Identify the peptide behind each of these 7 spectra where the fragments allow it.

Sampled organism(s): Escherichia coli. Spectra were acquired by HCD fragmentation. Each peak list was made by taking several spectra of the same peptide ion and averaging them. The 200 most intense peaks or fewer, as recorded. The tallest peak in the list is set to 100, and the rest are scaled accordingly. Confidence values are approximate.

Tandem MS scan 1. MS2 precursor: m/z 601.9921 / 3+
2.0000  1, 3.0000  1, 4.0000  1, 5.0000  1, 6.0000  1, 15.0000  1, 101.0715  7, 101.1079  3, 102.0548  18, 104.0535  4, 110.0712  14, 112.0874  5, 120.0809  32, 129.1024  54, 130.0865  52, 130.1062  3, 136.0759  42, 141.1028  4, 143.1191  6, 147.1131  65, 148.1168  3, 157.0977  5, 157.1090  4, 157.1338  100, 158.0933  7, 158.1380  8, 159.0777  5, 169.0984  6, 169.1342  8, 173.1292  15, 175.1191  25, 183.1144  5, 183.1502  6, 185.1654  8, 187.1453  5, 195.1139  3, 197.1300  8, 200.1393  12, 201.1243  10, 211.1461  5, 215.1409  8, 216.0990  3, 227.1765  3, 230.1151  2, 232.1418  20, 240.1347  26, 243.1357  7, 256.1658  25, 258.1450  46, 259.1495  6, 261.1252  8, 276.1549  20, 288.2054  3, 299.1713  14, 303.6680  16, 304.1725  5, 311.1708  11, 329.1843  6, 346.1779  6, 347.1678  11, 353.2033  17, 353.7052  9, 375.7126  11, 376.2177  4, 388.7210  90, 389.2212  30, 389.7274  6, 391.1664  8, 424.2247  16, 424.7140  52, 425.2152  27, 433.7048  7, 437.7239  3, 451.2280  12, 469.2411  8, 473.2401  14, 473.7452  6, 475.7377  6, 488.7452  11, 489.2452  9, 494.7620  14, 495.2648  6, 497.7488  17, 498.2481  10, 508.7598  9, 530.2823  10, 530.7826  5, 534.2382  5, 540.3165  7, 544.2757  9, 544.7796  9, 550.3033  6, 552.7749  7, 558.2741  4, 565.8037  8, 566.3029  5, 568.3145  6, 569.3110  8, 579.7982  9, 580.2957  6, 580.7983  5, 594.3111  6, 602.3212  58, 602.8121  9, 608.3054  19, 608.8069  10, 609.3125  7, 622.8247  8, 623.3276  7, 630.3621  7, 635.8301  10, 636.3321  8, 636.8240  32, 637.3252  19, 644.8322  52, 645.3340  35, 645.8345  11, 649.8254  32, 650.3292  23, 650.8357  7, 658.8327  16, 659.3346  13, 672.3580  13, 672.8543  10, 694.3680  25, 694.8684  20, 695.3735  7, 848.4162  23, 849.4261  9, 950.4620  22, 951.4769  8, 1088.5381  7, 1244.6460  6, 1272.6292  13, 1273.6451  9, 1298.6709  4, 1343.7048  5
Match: ALAINLVDPAAAGTVIEK + a potassium ion in place of a proton (+37.956 Da) (site open)
P(correct): 60%
Close rivals: other (prob. 40%)
Fragment matches: 157.1338 = a2, 147.1131 = y1, 129.1024 = y1-H2O, 130.0865 = y1-NH3, 258.1450 = y2-H2O, 240.1347 = PAA internal, 256.1658 = b3, 848.4162 = b8, 276.1549 = y2, 102.0548 = imm(E), 299.1713 = AIN internal, 311.1708 = PAAA internal, 849.4261 = b8 isotope, 469.2411 = PAAAGT internal, 158.1380 = a2 isotope, 329.1843 = AGTV internal, 259.1495 = y2-H2O isotope, 1298.6709 = b14-H2O, 101.1079 = imm(K), 130.1062 = y1-H2O isotope, 148.1168 = y1 isotope, 230.1151 = AGT internal

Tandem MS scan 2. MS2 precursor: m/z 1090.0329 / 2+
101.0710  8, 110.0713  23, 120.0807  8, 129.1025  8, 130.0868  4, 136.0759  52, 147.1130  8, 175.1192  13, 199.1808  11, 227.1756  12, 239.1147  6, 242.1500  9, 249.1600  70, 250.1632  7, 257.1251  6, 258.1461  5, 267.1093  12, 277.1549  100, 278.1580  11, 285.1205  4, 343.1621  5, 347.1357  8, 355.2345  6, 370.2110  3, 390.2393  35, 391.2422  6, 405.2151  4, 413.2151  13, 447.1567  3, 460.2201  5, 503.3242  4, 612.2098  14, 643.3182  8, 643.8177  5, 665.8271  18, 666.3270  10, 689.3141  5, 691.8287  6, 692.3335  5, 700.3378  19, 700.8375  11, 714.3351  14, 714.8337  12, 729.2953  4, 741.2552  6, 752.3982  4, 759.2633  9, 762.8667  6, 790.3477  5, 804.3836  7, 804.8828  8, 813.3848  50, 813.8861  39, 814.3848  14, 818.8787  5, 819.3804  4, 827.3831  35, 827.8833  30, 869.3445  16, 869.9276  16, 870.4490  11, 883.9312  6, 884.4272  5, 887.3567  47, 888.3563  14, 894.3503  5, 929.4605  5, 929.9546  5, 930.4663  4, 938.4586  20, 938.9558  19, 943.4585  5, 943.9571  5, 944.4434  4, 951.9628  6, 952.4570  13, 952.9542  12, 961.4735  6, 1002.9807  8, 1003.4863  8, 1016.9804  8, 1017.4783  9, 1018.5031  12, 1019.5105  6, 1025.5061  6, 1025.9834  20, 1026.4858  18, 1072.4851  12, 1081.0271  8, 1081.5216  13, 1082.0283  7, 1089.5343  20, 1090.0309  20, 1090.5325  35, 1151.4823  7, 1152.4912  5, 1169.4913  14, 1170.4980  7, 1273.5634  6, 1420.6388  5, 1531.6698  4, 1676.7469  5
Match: YLLLQQFSNPANPEIHEK with a potassium ion in place of a proton (+37.956 Da) (unlocalised)
P(correct): 99%
Species: Escherichia coli
Fragment matches: 277.1549 = b2, 249.1600 = a2, 136.0759 = imm(Y), 390.2393 = b3, 1090.5325 = parent++ isotope, 110.0713 = imm(H), 1090.0309 = parent++, 1169.4913 = y10-NH3, 952.4570 = b16++, 1081.5216 = parent-NH3++, 413.2151 = y3, 227.1756 = LL internal, 1072.4851 = y9, 952.9542 = b16++ isotope, 267.1093 = HE internal, 199.1808 = LL-CO internal, 278.1580 = b2 isotope, 242.1500 = LQ internal, 1017.4783 = b17++ isotope, 1016.9804 = b17++, 129.1025 = y1-H2O, 101.0710 = imm(Q), 120.0807 = imm(F), 1081.0271 = parent-H2O++, 147.1130 = y1, 1170.4980 = y10-NH3 isotope, 250.1632 = a2 isotope, 1082.0283 = parent-NH3++ isotope, 355.2345 = LLQ internal, 257.1251 = QQ internal, 391.2422 = b3 isotope, 239.1147 = HE-CO internal, 951.9628 = y16++, 1273.5634 = y11, 258.1461 = y2-H2O, 790.3477 = y6, 943.4585 = b16-H2O++, 943.9571 = b16-H2O++ isotope, 1676.7469 = y14, 1420.6388 = y12, 944.4434 = b16-H2O++ 2nd isotope, 130.0868 = y1-NH3, 503.3242 = b4, 1531.6698 = y13-NH3, 370.2110 = LQQ internal

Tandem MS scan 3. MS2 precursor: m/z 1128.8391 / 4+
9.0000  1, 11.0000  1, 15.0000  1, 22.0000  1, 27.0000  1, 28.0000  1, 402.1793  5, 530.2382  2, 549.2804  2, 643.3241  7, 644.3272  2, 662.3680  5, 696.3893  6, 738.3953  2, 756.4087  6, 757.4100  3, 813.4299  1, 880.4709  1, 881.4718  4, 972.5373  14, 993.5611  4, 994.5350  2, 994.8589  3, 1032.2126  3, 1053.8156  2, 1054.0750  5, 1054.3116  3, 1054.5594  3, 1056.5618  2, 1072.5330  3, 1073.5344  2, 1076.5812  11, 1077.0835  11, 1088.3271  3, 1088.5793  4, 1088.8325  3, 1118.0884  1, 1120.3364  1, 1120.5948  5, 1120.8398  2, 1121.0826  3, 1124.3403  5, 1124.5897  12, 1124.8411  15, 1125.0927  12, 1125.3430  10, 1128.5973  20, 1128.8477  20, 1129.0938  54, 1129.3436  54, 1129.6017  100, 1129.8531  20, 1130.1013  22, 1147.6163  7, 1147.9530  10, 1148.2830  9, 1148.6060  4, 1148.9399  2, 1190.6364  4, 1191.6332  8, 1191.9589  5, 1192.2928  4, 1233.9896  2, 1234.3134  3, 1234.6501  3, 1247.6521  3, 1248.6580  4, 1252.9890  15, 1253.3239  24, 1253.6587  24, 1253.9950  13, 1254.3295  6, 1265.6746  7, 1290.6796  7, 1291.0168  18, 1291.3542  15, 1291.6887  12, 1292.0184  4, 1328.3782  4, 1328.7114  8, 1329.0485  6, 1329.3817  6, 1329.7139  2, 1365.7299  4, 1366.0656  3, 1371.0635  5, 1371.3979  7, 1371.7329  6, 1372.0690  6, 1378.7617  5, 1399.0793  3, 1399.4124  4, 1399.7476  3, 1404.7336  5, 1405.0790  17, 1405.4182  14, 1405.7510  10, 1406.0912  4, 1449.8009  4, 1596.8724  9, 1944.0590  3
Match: YHTQLLGQMPLHISLREDLDKGTPTVISRPESEFTAIYR
P(correct): 60%
Close rivals: other (prob. 40%)
Fragment matches: 1129.6017 = parent++++ 3rd isotope, 1129.0938 = parent++++ isotope, 1129.3436 = parent++++ 2nd isotope, 1253.3239 = y33+++ isotope, 1253.6587 = y33+++ 2nd isotope, 1128.8477 = parent++++, 1291.0168 = y34+++ isotope, 1124.8411 = parent-NH3++++ isotope, 1291.3542 = y34+++ 2nd isotope, 1252.9890 = y33+++, 1253.9950 = y33+++ 3rd isotope, 1124.5897 = parent-NH3++++, 1125.0927 = parent-NH3++++ 2nd isotope, 1291.6887 = y34+++ 3rd isotope, 1077.0835 = y19++ isotope, 1076.5812 = y19++, 1147.9530 = y30+++ isotope, 1125.3430 = parent-NH3++++ 3rd isotope, 1148.2830 = y30+++ 2nd isotope, 1328.7114 = y35+++ isotope, 1371.3979 = y36+++ isotope, 1290.6796 = y34+++, 1147.6163 = y30+++, 643.3241 = b5, 1329.0485 = y35+++ 2nd isotope, 1371.7329 = y36+++ 2nd isotope, 756.4087 = b6, 1329.3817 = y35+++ 3rd isotope, 1372.0690 = y36+++ 3rd isotope, 1124.3403 = parent-H2O++++, 1371.0635 = y36+++, 402.1793 = b3, 1054.0750 = y37++++ isotope, 1148.6060 = y30+++ 3rd isotope, 1328.3782 = y35+++, 1190.6364 = y21++, 1072.5330 = b9, 1234.3134 = y32+++ isotope, 1054.3116 = y37++++ 2nd isotope, 1054.5594 = y37++++ 3rd isotope, 1234.6501 = y32+++ 2nd isotope, 757.4100 = b6 isotope, 644.3272 = b5 isotope, 530.2382 = b4, 1073.5344 = b9 isotope, 738.3953 = b6-H2O, 1233.9896 = y32+++, 1053.8156 = y37++++, 813.4299 = b7

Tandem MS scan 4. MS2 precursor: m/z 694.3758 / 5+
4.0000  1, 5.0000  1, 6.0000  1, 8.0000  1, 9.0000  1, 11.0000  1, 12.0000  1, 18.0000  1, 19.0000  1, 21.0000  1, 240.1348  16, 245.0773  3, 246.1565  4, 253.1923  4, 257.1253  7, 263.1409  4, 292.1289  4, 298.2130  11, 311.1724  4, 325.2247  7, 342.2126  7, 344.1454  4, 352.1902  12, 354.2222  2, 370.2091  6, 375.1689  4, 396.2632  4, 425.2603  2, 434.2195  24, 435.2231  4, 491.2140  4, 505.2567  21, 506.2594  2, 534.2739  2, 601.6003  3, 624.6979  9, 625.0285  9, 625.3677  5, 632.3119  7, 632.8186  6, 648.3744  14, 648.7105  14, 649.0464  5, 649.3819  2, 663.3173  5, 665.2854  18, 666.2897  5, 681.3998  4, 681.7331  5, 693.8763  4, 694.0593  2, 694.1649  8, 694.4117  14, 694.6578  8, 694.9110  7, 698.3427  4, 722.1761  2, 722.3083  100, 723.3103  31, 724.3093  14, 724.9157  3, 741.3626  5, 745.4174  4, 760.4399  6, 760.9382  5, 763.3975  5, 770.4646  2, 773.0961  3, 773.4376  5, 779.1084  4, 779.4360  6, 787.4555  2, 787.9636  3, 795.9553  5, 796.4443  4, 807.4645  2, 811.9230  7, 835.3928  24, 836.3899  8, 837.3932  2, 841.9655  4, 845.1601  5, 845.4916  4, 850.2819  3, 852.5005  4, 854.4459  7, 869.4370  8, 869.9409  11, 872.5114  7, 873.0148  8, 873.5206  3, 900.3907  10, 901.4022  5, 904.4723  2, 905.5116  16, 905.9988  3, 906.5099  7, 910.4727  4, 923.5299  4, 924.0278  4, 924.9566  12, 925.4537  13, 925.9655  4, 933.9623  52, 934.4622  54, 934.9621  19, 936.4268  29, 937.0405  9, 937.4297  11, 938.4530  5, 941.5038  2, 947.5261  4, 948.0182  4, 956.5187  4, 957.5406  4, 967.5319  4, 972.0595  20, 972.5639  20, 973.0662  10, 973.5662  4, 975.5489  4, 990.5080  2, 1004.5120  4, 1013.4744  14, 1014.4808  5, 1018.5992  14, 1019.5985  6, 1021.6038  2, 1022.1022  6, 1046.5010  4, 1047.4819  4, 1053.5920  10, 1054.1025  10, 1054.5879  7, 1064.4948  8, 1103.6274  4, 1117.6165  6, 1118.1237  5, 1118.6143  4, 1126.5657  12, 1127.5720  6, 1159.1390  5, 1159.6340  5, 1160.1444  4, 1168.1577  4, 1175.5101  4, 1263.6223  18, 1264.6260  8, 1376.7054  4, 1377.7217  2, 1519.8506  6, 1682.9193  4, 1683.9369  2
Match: VVVPAAIAPEIN(+0.98)DKIRAIAVQAYQTLGC(+57.02)AGMAR
P(correct): 85%
Close rivals: other (prob. 15%)
Modified residues: deamidation on N12 and carbamidomethylation on C28
Species: Escherichia coli
Fragment matches: 722.3083 = y7, 723.3103 = y7 isotope, 936.4268 = y9, 835.3928 = y8, 434.2195 = y4, 505.2567 = y5, 972.0595 = b19++, 972.5639 = b19++ isotope, 665.2854 = y6, 240.1348 = PAA internal, 724.3093 = y7 2nd isotope, 648.7105 = b19+++ isotope, 648.3744 = b19+++, 298.2130 = b3, 937.4297 = y9 isotope, 973.0662 = b19++ 2nd isotope, 624.6979 = b18+++, 625.0285 = b18+++ isotope, 836.3899 = y8 isotope, 1064.4948 = y10, 370.2091 = AVQA internal, 625.3677 = b18+++ 2nd isotope, 681.7331 = b20+++ isotope, 666.2897 = y6 isotope, 649.0464 = b19+++ 2nd isotope, 1047.4819 = y10-NH3, 973.5662 = b19++ 3rd isotope, 1046.5010 = y10-H2O, 681.3998 = b20+++, 435.2231 = y4 isotope, 344.1454 = IN(+0.98)D internal, 698.3427 = PEIN(+0.98)DK internal, 246.1565 = y2, 506.2594 = YQTL internal, 1021.6038 = b20++, 837.3932 = y8 2nd isotope, 649.3819 = b19+++ 3rd isotope

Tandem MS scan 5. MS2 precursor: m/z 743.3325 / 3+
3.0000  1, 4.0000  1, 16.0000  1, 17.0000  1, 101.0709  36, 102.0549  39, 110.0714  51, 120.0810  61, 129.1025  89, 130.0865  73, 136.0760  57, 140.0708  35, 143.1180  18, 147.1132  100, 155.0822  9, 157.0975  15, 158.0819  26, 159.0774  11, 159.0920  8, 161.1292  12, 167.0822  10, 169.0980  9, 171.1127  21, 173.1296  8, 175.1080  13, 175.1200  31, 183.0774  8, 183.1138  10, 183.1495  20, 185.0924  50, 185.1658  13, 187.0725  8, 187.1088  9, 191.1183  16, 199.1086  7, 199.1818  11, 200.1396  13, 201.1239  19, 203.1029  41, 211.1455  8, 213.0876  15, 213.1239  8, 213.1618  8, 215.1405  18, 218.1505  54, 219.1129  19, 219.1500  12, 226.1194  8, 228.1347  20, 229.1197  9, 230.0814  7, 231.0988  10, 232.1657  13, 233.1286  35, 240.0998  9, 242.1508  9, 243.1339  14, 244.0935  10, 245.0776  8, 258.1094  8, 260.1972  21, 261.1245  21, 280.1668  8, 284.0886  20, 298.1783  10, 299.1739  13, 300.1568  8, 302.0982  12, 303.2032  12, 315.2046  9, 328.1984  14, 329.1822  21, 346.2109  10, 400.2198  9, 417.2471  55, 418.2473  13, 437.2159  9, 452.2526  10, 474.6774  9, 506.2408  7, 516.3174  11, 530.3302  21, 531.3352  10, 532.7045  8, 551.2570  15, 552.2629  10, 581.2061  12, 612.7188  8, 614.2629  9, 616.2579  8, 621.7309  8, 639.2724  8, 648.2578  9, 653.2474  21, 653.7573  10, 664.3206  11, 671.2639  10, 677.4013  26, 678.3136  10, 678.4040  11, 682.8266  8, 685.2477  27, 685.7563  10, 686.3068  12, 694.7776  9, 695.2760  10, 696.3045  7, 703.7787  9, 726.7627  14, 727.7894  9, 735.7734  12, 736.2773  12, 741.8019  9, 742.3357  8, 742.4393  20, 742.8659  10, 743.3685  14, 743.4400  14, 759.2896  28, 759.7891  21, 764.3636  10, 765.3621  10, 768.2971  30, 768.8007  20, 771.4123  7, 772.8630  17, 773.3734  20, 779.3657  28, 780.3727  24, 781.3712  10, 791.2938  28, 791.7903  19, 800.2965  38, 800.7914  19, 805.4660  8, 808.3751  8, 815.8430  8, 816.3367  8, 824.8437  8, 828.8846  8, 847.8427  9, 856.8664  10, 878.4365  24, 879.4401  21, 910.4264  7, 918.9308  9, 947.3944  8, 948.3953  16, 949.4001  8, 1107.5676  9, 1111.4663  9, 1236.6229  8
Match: ETPYEPM(+15.99)PENVEEIVAQAK and a potassium ion in place of a proton (+37.956 Da), position not fixed by the fragments
P(correct): 90%
Species: Escherichia coli
Fragment matches: 147.1132 = y1, 129.1025 = y1-H2O, 130.0865 = y1-NH3, 136.0760 = imm(Y), 417.2471 = y4, 218.1505 = y2, 203.1029 = a2, 102.0549 = a1, 101.0709 = imm(Q), 329.1822 = y3-NH3, 201.1239 = y2-NH3, 213.0876 = b2-H2O, 328.1984 = y3-H2O, 418.2473 = y4 isotope, 200.1396 = y2-H2O, 299.1739 = VAQ internal, 219.1500 = y2 isotope, 516.3174 = y5, 231.0988 = b2, 346.2109 = y3, 400.2198 = y4-NH3, 315.2046 = y6++, 682.8266 = y12++, 300.1568 = a3

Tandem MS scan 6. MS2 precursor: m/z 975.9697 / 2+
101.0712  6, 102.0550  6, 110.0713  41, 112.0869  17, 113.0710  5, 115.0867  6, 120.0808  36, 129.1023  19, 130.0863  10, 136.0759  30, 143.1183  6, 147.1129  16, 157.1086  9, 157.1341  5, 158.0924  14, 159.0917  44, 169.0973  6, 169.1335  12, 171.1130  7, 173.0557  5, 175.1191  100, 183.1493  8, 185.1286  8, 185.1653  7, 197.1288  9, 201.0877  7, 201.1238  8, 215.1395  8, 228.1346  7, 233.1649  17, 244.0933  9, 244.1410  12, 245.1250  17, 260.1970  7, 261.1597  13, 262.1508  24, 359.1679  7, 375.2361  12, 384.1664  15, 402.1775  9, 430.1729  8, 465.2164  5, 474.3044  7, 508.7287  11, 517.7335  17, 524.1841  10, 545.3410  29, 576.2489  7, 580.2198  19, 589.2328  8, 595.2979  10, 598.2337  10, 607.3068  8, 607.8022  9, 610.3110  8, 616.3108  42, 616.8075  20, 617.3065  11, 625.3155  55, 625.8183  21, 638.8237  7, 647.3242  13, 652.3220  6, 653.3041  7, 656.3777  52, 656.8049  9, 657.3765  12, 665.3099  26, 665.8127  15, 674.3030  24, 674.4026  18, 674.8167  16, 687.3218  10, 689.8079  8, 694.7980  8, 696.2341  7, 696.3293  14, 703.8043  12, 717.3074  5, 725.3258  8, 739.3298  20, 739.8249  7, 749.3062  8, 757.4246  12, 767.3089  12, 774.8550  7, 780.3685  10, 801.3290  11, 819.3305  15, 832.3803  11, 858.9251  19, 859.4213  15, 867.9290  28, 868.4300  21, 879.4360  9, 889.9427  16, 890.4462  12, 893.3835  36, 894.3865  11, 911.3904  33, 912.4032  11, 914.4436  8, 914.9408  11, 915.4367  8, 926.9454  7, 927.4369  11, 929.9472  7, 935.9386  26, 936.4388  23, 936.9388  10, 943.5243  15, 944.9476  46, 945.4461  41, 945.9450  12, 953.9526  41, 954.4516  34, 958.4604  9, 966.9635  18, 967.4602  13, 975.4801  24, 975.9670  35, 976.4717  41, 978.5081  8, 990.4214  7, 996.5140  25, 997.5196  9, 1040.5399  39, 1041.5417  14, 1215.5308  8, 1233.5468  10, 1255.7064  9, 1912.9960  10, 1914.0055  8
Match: GDAWIDVVNPATEAVISR plus a potassium ion in place of a proton (+37.956 Da), site not determined
P(correct): 99%
Species: Escherichia coli
Fragment matches: 175.1191 = y1, 656.3777 = y6-H2O, 159.0917 = imm(W), 976.4717 = parent++ isotope, 1040.5399 = y10-NH3, 975.9670 = parent++, 545.3410 = y5, 262.1508 = y2, 966.9635 = parent-H2O++, 112.0869 = imm(R-NH3), 245.1250 = y2-NH3, 889.9427 = y16++, 943.5243 = y9, 1041.5417 = y10-NH3 isotope, 158.0924 = y1-NH3, 696.3293 = y13-NH3++, 967.4602 = parent-H2O++ isotope, 375.2361 = y3, 657.3765 = y6-H2O isotope, 244.1410 = y2-H2O, 757.4246 = y7-H2O, 890.4462 = y16++ isotope, 524.1841 = AWID(+37.96) internal, 244.0933 = b3, 402.1775 = a4, 157.1086 = y1-H2O, 1255.7064 = y12, 430.1729 = b4, 474.3044 = y4, 696.2341 = b6, 102.0550 = imm(E), 465.2164 = ID(+37.96)VV internal, 173.0557 = b2

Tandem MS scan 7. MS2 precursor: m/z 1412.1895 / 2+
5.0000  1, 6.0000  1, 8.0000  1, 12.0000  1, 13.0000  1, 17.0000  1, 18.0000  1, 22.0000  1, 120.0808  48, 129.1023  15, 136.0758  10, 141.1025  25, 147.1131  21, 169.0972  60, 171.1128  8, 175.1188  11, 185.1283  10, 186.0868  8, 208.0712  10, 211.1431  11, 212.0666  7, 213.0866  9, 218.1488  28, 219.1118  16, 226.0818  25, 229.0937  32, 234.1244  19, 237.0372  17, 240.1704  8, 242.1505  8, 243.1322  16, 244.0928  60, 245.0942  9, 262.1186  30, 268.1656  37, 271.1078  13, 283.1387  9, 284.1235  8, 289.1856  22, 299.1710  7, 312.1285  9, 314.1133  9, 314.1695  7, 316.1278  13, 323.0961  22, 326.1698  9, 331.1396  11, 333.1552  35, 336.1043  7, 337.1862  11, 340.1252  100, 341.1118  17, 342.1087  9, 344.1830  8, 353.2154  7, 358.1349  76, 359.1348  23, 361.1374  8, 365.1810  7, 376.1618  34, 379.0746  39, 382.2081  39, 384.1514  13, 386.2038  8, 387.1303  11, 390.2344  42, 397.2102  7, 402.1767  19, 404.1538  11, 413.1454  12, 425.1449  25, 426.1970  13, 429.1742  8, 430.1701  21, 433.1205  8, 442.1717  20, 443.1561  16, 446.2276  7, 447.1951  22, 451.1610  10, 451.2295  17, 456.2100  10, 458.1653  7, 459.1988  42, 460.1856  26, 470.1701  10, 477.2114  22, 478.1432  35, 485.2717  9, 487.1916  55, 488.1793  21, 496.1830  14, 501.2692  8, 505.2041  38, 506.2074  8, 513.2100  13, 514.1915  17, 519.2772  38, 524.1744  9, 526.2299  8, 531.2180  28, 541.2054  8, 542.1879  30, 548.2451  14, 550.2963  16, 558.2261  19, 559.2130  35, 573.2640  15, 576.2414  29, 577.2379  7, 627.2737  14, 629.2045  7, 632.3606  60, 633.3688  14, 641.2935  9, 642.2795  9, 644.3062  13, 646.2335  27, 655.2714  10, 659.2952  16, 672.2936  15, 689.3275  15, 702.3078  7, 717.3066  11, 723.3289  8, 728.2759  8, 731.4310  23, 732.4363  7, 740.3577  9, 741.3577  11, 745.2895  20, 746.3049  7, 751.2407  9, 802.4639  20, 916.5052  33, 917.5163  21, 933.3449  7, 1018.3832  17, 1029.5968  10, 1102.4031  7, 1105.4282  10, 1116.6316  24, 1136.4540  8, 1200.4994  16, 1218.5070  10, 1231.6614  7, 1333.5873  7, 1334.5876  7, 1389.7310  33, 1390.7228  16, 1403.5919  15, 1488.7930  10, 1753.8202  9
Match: ENNFALPAVNC(+162.05)VGTDSINAVLETAAK
P(correct): 99%
Modified residues: a hexose on C11
Species: Escherichia coli
Fragment matches: 340.1252 = b3-H2O, 358.1349 = b3, 169.0972 = PA internal, 632.3606 = y6, 244.0928 = b2, 487.1916 = b4-H2O, 120.0808 = imm(F), 390.2344 = y4, 382.2081 = PAVN internal, 505.2041 = b4, 519.2772 = y5, 268.1656 = PAV internal, 559.2130 = b5-NH3, 333.1552 = NFA internal, 376.1618 = NNF internal, 916.5052 = y9, 1389.7310 = y14, 229.0937 = NN internal, 262.1186 = NF internal, 576.2414 = b5, 218.1488 = y2, 226.0818 = b2-H2O, 141.1025 = PA-CO internal, 1116.6316 = y11, 731.4310 = y7, 359.1348 = b3 isotope, 289.1856 = y3, 447.1951 = NNFA internal, 477.2114 = a4, 488.1793 = b4-NH3, 147.1131 = y1, 917.5163 = y9 isotope, 802.4639 = y8, 234.1244 = NF-CO internal, 558.2261 = b5-H2O, 341.1118 = b3-NH3, 243.1322 = LE internal, 1390.7228 = y14 isotope, 219.1118 = FA internal, 129.1023 = y1-H2O, 689.3275 = b6, 672.2936 = b6-NH3, 548.2451 = a5, 633.3688 = y6 isotope, 211.1431 = LP internal, 1029.5968 = y10, 1488.7930 = y15, 185.1283 = AL internal, 245.0942 = b2 isotope, 326.1698 = LET-H2O internal, 342.1087 = b3-NH3 isotope, 386.2038 = SINA internal, 361.1374 = GTDS internal, 501.2692 = y5-H2O, 344.1830 = LET internal, 186.0868 = NA internal, 171.1128 = AV internal, 506.2074 = b4 isotope, 353.2154 = ALPA internal, 577.2379 = b5 isotope, 732.4363 = y7 isotope, 1231.6614 = y12, 299.1710 = INA internal